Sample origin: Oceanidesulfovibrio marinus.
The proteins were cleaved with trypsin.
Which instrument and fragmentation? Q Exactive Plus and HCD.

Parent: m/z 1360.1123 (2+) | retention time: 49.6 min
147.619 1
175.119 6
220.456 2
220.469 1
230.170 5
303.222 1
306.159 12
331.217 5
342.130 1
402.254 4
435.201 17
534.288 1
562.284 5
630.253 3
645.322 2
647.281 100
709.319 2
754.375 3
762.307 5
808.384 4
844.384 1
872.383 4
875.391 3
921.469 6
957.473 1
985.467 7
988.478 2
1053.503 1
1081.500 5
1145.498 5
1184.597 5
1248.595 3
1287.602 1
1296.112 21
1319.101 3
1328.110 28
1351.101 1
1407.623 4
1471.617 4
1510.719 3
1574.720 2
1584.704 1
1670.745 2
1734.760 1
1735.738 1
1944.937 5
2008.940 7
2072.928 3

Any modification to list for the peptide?
Yes. Modification(s): a TMT 6/10/11-plex tag on the N-terminus, carbamidomethylation on C3, oxidation on M4, carbamidomethylation on C7 and oxidation on M12.

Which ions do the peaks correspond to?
[(175.119, "y1"), (306.159, "y2"), (435.201, "y3"), (647.281, "y5"), (762.307, "y6"), (875.391, "y7"), (988.478, "y8"), (1248.595, "y10"), (1574.720, "y13"), (1734.760, "y14"), (331.217, "b1"), (402.254, "b2"), (562.284, "b3"), (709.319, "b4"), (872.383, "b5"), (985.467, "b6"), (1145.498, "b7"), (1471.617, "b10"), (1584.704, "b11"), (2072.928, "b15"), (630.253, "y5-NH3"), (1184.597, "y10-CH4SO"), (1510.719, "y13-CH4SO"), (1670.745, "y14-CH4SO"), (645.322, "b4-CH4SO"), (808.384, "b5-CH4SO"), (921.469, "b6-CH4SO"), (1081.500, "b7-CH4SO"), (1407.623, "b10-CH4SO"), (2008.940, "b15-CH4SO"), (303.222, "a1"), (534.288, "a3"), (844.384, "a5"), (957.473, "a6"), (1328.110, "precursor-CH4SO^2"), (1351.101, "precursor-H2O^2"), (342.130, "PDE internal"), (230.170, "intact tag")]

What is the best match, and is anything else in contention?
  [TMT6plex]-TAC[Carbamidomethyl]M[Oxidation]YIC[Carbamidomethyl]PNDLM[Oxidation]ILDPDEMR - 99%

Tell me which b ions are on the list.
b1, b2, b3, b4, b5, b6, b7, b10, b11 and b15.